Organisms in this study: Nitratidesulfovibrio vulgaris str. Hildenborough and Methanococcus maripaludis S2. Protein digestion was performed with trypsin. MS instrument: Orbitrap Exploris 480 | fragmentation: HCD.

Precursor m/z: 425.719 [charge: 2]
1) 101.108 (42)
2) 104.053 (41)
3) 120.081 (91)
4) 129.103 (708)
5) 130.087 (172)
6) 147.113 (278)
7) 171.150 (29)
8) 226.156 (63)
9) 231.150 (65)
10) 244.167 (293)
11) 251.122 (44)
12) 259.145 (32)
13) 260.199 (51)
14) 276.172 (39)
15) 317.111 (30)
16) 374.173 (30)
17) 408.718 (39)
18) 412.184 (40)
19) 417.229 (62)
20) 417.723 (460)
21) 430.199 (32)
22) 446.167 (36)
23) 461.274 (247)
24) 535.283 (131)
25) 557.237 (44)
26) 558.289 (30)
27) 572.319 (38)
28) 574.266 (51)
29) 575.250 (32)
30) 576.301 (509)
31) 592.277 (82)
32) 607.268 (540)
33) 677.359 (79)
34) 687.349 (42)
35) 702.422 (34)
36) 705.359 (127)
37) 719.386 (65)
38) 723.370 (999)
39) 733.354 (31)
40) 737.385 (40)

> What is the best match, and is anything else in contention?
#1 MFGRDPK (highly likely, 95%)

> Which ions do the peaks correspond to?
* 147.113 = y1
* 244.167 = y2
* 572.319 = y5
* 719.386 = y6
* 607.268 = b5
* 129.103 = y1-H2O
* 130.087 = y1-NH3
* 226.156 = y2-H2O
* 251.122 = a2
* 101.108 = Imm-K
* 104.053 = Imm-M
* 120.081 = Imm-F

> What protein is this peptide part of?
Heat shock protein Hsp20 (hsp20, Q6LZE5, Methanococcus maripaludis), residues 1 to 7.

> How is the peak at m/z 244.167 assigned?
What appears at m/z 244.167 is y2, namely the last 2 residues (PK), charge 1+.

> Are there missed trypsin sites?
Yes, 1; the enzyme did not cut after R4.

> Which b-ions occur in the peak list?
b5.